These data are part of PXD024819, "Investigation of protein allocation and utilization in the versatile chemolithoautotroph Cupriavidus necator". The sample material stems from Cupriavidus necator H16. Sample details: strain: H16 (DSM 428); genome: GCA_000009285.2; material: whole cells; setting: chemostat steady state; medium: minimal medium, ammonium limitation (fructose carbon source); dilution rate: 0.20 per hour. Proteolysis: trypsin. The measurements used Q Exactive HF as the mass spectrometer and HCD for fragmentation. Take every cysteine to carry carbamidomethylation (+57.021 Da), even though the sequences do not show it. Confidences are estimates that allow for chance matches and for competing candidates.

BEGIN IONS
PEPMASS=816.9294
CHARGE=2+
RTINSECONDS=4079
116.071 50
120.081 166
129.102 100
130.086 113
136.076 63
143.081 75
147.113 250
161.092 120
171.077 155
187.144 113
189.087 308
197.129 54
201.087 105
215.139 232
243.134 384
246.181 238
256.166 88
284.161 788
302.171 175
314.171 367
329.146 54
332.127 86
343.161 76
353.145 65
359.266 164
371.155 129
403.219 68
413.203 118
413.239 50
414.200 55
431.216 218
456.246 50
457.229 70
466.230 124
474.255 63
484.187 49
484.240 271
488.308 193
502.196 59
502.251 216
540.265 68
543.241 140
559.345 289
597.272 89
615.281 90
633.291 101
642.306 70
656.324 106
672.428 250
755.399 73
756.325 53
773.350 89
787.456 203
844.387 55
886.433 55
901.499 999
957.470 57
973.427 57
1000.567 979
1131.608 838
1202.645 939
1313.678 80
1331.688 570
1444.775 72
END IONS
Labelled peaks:
y1-H2O	129.102
y1-NH3	130.086
y1	147.113
a2	161.092
b2-H2O	171.077
internal-TI-CO	187.144
b2	189.087
internal-TI-H2O	197.129
internal-EA	201.087
internal-TI	215.139
internal-IE	243.134
y2	246.181
b3-H2O	284.161
b3	302.171
internal-IEA	314.171
internal-VND	329.146
internal-EAM	332.127
internal-NDI	343.161
y3	359.266
a4	403.219
b4-H2O	413.203
internal-AEIV	413.239
internal-NDIA	414.200
b4	431.216
a5	474.255
b5-H2O	484.240
y4	488.308
b5	502.251
y5	559.345
b6-H2O	615.281
b6	633.291
y6	672.428
y7	787.456
y8	901.499
y9	1000.567
y10	1131.608
y11	1202.645
y12-H2O	1313.678
y12	1331.688
y13	1444.775
Shortlist:
  STIEAMVNDIAEIVK	confident, 99%
Mods: none; Mass error: +0.1 ppm; Order taken from the database: S1-T2